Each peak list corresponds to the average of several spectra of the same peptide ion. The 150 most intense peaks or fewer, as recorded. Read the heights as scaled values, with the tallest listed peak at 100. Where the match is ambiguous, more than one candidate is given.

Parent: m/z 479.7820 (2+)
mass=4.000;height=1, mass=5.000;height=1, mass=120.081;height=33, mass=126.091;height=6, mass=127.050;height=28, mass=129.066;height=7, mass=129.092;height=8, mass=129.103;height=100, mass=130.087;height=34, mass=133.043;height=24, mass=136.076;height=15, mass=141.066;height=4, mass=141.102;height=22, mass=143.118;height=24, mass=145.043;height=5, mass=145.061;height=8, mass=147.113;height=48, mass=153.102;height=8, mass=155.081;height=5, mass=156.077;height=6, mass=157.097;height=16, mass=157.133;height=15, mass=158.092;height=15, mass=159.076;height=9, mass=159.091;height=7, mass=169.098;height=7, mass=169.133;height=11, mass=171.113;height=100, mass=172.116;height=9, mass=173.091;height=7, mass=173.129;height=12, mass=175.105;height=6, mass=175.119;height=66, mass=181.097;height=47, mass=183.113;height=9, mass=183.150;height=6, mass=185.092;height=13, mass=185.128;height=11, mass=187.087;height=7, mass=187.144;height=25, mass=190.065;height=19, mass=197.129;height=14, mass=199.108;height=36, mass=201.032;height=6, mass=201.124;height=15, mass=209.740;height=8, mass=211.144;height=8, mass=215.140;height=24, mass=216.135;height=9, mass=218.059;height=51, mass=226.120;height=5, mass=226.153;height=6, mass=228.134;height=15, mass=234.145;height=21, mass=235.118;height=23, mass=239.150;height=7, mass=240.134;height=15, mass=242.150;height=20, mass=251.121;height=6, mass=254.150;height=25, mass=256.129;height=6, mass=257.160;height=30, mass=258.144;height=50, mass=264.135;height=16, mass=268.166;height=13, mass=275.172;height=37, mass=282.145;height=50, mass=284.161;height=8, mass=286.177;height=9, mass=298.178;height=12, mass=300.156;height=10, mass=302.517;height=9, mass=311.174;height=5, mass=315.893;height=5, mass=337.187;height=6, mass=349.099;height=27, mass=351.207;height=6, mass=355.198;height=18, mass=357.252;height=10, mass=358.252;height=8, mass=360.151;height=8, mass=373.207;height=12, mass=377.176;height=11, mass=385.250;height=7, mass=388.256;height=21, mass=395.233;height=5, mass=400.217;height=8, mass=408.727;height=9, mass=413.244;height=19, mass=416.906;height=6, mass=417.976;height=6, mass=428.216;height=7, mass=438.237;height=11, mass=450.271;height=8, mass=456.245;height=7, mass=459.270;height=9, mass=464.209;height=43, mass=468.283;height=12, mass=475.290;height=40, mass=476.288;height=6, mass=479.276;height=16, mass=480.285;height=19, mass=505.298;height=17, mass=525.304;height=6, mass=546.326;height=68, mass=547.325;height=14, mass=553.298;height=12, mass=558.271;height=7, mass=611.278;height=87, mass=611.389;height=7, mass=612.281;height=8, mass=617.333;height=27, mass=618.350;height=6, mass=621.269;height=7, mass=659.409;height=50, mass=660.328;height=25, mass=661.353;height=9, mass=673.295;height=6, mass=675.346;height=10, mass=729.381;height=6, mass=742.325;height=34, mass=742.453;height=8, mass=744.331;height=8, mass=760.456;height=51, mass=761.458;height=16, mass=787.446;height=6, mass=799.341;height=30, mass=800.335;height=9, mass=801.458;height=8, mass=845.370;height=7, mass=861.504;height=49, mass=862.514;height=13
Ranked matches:
1. PTTIASLQK, 0.99
PTMs: none
Molecular formula: C42H75N11O14
Calculated monoisotopic mass: 957.5495 Da
Backbone bonds with an ion: 8 of 8
Order taken from the database: none
Annotated peaks: y1 +K at 147.113; y2 +Q at 275.172; y3 +L at 388.256; y4 +S at 475.290; y5 +A at 546.326; y6 +I at 659.409; y7 +T at 760.456; y8 +T at 861.504; b2 +PT at 199.108; b3 +T at 300.156; b4 +I at 413.244; y1-H2O at 129.103; y1-NH3 at 130.087; y2-H2O at 257.160; y2-NH3 at 258.144; y7-H2O at 742.453; b2-H2O at 181.097; b3-H2O at 282.145; b4-H2O at 395.233; b6-H2O at 553.298; a2 at 171.113; a4 at 385.250; int. TIA-H2O at 268.166; int. TIA at 286.177; int. TIAS at 373.207; int. ASLQ at 400.217; a2 13C at 172.116; y4 13C at 476.288; y5 13C at 547.325; y7 13C at 761.458; y8 13C at 862.514

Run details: The biological material was derived from Escherichia coli. Fragmentation was done with HCD.